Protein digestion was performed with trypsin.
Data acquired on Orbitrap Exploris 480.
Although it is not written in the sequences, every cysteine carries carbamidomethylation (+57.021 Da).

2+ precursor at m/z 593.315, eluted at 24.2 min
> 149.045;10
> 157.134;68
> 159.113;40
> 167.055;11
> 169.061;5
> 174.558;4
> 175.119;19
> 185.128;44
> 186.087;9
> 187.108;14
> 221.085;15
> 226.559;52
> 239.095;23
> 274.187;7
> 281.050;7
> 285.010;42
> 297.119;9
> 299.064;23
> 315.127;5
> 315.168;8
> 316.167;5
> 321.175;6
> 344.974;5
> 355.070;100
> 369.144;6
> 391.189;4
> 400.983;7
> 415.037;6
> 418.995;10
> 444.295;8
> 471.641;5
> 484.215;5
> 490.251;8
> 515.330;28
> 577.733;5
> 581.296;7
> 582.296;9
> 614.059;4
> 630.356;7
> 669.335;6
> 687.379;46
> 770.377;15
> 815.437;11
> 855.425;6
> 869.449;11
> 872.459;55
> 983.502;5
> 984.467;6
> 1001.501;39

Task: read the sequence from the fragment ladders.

The uncharged mass of the precursor at m/z 593.315 (2+) is 1184.615 Da.

We read the y series from the C-terminus, starting from water plus a proton (19.018):
y1 175.119: +156.101 = R
y2 274.187: +99.068 = V
y4 444.295: +170.108 = a mass that would fit A + V, or G + L/I
y5 515.330: +71.035 = A
y6 630.356: +115.026 = D
y7 687.379: +57.023 = G
y8 815.437: +128.058 = Q
y9 872.459: +57.022 = G
y10 1001.501: +129.042 = E
MH+ minus the last y ion: 184.12 = a mass that would fit A + L/I

From these steps alone: (184.12 Da)EGQGDA(170.108 Da)VR.

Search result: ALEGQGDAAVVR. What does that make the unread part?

- AL: calculated 184.121, observed 184.12
- AV: calculated 170.106, observed 170.108
Calculated mass 1184.615 Da; observed 1184.615 Da.

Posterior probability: 99%
Matched peaks: a2 (157.134), y9 (872.459), y7 (687.379), b2 (185.128), y10 (1001.501), y5 (515.330), y1 (175.119), y8 (815.437), internal-GQ (186.087), y4 (444.295), y6 (630.356), y2 (274.187), y10-NH3 (984.467), y9-NH3 (855.425)